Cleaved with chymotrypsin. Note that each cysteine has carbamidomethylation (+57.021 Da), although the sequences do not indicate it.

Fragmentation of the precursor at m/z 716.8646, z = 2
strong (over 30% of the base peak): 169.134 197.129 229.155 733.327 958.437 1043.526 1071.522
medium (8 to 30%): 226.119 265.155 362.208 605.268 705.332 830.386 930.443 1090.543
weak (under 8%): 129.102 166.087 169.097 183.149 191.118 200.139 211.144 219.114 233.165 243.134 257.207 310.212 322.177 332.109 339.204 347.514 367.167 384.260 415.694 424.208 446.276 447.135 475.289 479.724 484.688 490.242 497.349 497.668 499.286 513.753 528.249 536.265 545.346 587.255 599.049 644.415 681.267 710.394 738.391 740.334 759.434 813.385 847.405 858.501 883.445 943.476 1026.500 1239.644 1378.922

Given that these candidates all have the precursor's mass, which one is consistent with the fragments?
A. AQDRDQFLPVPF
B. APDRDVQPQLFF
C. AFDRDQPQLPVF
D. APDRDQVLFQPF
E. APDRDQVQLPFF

Pick C, AFDRDQPQLPVF. Totals of matched b and y ions: 4 for A, 2 for B, 15 for C, 2 for D and 2 for E.

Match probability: 99%
Interpreted peaks: 166.087 (y_1) | 191.118 (a_2) | 219.114 (b_2) | 265.155 (y_2) | 310.212 (internal LPV) | 339.204 (internal PQL) | 362.208 (y_3) | 367.167 (b_6++) | 415.694 (b_7++) | 475.289 (y_4) | 479.724 (b_8++) | 490.242 (b_4) | 536.265 (b_9++) | 587.255 (b_5-H2O) | 605.268 (b_5) | 705.332 (a_6) | 733.327 (b_6) | 830.386 (b_7) | 930.443 (a_8) | 958.437 (b_8) | 1043.526 (a_9) | 1071.522 (b_9)